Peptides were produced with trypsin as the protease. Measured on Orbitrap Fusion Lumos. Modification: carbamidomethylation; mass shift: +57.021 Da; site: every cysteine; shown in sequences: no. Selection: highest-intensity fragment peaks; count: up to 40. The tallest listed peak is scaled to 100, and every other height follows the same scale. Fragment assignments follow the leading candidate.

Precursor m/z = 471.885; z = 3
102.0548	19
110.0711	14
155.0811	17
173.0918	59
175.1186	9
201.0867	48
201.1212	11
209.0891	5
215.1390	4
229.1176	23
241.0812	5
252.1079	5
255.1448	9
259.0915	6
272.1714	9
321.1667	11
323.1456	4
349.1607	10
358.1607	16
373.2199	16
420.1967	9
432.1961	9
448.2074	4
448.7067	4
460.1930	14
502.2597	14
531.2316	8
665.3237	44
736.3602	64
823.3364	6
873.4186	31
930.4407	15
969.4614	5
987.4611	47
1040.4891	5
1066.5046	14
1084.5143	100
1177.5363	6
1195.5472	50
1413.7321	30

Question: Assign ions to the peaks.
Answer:
y1	175.1186
y2	272.1714
y3	373.2199
y4	502.2597
y5	665.3237
y6	736.3602
y7	873.4186
y8	930.4407
y9	987.4611
y10	1084.5143
y12³⁺	448.2074
b2	201.0867
y2-NH3	255.1448
y10-H2O	1066.5046
y11-H2O	1195.5472
a2	173.0918
PG internal	155.0811
EE-H2O internal	241.0812
GGH internal	252.1079
EE internal	259.0915
GGHA internal	323.1456
PGGH internal	349.1607
PGGHA internal	420.1967
imm(E)	102.0548
imm(H)	110.0711

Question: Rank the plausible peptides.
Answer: AEEPGGHAYETPR (firm)